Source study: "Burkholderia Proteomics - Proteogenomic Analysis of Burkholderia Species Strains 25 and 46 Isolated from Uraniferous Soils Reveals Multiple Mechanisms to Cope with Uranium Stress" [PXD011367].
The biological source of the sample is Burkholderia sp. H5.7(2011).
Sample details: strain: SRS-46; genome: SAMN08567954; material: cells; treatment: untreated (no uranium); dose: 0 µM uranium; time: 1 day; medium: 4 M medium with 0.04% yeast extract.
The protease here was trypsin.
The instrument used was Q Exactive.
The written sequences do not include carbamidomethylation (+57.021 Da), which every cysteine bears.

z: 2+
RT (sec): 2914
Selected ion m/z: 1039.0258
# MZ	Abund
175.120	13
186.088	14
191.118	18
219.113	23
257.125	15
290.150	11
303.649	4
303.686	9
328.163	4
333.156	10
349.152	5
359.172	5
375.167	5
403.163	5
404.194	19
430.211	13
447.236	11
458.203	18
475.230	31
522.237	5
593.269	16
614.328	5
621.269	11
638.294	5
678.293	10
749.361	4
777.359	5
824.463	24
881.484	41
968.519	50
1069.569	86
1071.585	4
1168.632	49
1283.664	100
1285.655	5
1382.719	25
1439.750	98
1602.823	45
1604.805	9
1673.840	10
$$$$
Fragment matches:
* 175.120 = y1
* 614.328 = y6
* 824.463 = y8
* 881.484 = y9
* 968.519 = y10
* 1069.569 = y11
* 1168.632 = y12
* 1283.664 = y13
* 1382.719 = y14
* 1439.750 = y15
* 1602.823 = y16
* 1673.840 = y17
* 219.113 = b2
* 290.150 = b3
* 404.194 = b4
* 475.230 = b5
* 638.294 = b6
* 458.203 = b5-NH3
* 621.269 = b6-NH3
* 678.293 = b7-NH3
* 777.359 = b8-NH3
* 191.118 = a2
* 447.236 = a5
* 186.088 = int AN
* 257.125 = int ANA
* 333.156 = int FAN
* 349.152 = int NAY
Suggested sequence: AFANAYGVDVTSGPLN[Ammonia-loss]GLTAR
Chance of being right: 0.70
Next best: nothing close
Precursor neutral mass: 2076.037 Da